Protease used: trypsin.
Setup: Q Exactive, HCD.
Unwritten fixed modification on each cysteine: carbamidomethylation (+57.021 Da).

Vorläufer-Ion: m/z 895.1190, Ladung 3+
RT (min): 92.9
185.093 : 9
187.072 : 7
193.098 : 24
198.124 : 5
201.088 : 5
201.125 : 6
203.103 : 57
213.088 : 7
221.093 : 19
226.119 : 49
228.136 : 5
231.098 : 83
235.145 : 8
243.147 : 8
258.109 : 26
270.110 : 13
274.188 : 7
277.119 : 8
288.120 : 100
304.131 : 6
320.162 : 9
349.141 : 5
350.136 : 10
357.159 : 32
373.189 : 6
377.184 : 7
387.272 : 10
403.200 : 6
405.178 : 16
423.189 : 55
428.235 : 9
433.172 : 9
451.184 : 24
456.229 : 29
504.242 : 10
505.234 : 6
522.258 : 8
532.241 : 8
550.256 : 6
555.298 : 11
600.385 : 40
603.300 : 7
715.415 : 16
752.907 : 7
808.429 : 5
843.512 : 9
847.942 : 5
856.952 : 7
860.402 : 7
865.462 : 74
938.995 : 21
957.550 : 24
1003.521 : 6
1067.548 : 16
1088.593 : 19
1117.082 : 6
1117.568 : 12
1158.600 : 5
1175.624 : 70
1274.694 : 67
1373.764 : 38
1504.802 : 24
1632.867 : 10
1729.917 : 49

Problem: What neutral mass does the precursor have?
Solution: Evaluating 3 × (m/z − 1.00728) gives 2682.335 Da.

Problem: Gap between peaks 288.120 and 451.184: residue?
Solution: Gap of 163.064 observed, consistent with residue mass 163.063 for tyrosine (Y).

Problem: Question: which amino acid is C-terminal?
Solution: Residue: arginine (R).

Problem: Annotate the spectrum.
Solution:
- 187.07: EG internal
- 193.10: GY-28 internal
- 198.12: PQ-28 internal
- 201.09: AE internal
- 203.10: a2
- 213.09: b2-18
- 221.09: GY internal
- 226.12: PQ internal
- 228.14: VGA internal
- 231.10: b2
- 243.15: NK internal
- 258.11: GAE internal
- 270.11: b3-18
- 274.19: y2
- 277.12: EF internal
- 288.12: b3
- 320.16: GYV internal
- 350.14: EGY internal
- 357.16: PQM internal
- 373.19: FPQ internal
- 377.18: GYVG internal
- 387.27: y3
- 405.18: GAEF internal
- 423.19: a4
- 433.17: b4-18
- 451.18: b4
- 456.23: PQMV internal
- 522.26: a5
- 532.24: b5-18
- 550.26: b5
- 555.30: PQMVV internal
- 600.39: y5
- 715.42: y6
- 752.91: y13(2+)
- 808.43: y14-17(2+)
- 843.51: y7
- 856.95: y15-17(2+)
- 865.46: y15(2+)
- 939.00: y16(2+)
- 957.55: y8
- 1003.52: y17(2+)
- 1067.55: y19(2+)
- 1088.59: y9
- 1117.08: y20(2+)
- 1158.60: y10-17
- 1175.62: y10
- 1274.69: y11
- 1373.76: y12
- 1504.80: y13
- 1632.87: y14
- 1729.92: y15

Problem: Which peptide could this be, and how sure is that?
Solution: TEGYVGAEFPQMVVSMNKDNVIVR, 99%

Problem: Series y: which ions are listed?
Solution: y2, y3, y5, y6, y7, y8, y9, y10, y11, y12, y13, y14, y15, y16, y17, y19 and y20.